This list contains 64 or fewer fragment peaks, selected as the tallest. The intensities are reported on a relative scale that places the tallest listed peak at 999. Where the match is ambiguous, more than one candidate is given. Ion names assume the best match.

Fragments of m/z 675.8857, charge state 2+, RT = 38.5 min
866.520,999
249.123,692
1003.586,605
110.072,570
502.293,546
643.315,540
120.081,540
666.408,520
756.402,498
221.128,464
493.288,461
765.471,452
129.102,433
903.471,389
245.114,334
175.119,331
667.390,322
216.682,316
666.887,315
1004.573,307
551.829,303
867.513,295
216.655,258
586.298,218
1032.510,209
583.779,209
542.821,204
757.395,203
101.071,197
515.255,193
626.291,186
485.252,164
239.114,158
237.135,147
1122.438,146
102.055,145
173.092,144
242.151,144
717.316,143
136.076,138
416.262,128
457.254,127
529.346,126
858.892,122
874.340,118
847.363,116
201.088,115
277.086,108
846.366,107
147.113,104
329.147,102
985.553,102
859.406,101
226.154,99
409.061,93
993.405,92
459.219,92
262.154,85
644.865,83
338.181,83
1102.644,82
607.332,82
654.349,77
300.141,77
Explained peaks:
mz,ion
175.12,y1 +R
416.26,y3 +LQ
529.35,y4 +L
666.41,y5 +H
765.47,y6 +V
866.52,y7 +T
1003.59,y8 +H
502.29,y8++
1102.64,y9 +V
551.83,y9++
249.12,b2 +TF
485.25,b4 +VH
586.30,b5 +T
493.29,y8-H2O++
542.82,y9-H2O++
221.13,a2
457.25,a4
666.89,p-H2O++
237.14,int VH
239.11,int HT
242.15,int LQ
338.18,int VHT
101.07,immonium Q
110.07,immonium H
120.08,immonium F
667.39,p-H2O++ isotope
Peptide matches:
  TFVHTVHLLQR - 0.99
Molecular formula: C62H99N19O15
Theoretical neutral mass: 1349.7568 Da
Mass error: +0.0 ppm
Protein: HECT domain E3 ubiquitin protein ligase 4 (Hectd4, E9Q2E4)
Position in protein: 240-250
Taxon: Mus musculus
Another precursor seems to contribute: KPM[Oxidation]SQEEM[Oxidation]EFIQRGGPE [z=3] - b2 226.15, y2 245.11, y5 515.26, y6 643.32, y7 756.40, b7 846.37, y8 903.47, b8 993.41, y9 1032.51, b9 1122.44

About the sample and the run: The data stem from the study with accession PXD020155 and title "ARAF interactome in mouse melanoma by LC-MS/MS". Species of origin: Mus musculus. The peptides result from digestion with trypsin. MS instrument: Q Exactive HF-X | fragmentation: HCD.